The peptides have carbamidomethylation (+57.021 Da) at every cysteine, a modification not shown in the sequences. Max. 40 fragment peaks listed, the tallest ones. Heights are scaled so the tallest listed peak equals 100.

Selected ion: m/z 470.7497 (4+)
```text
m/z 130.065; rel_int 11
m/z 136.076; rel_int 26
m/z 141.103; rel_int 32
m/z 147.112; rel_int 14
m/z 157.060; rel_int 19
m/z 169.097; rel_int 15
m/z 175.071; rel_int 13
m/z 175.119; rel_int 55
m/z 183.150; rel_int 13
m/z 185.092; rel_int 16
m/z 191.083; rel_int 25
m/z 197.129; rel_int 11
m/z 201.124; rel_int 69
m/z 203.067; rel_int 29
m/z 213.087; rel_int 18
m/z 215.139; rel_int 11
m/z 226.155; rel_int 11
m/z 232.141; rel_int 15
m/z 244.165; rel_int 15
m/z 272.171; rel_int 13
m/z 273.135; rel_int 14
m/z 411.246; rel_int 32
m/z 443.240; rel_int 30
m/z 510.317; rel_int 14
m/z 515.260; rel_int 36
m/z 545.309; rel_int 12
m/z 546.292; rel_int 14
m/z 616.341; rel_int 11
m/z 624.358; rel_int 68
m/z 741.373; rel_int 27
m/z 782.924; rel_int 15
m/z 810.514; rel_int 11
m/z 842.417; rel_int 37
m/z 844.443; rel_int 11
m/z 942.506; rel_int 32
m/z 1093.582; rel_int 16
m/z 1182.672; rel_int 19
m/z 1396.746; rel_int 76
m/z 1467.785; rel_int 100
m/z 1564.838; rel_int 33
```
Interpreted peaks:
int PA-CO	141.10
int PA	169.10
a2+	175.07
y1+	175.12
int TV	201.12
b2+	203.07
y3+	411.25
y4+	510.32
y11-H2O++	616.34
y5+	624.36
y14++	782.92
y10+	1093.58
y12+	1396.75
y13+	1467.79
y14+	1564.84
Candidates:
#1 SDIPAFRPGDTVNVHVR, 99%
Modified residues: none | Calculated mass: 1878.9700 Da | Precursor mass error: -0.2 ppm | Protein match: Large ribosomal subunit protein bL19 (rplS, A0ABY3YXD9) | Location: 14-30 | Measured neutral mass: 1878.970 Da

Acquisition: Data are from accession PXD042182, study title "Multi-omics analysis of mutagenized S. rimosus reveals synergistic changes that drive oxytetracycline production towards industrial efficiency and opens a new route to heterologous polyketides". Sample source (organism): Streptomyces rimosus subsp. rimosus. Sample conditions: material: cells. For digestion, trypsin was used. Instrument used: Q Exactive HF. Note that fragments of known charge are reported as if singly charged.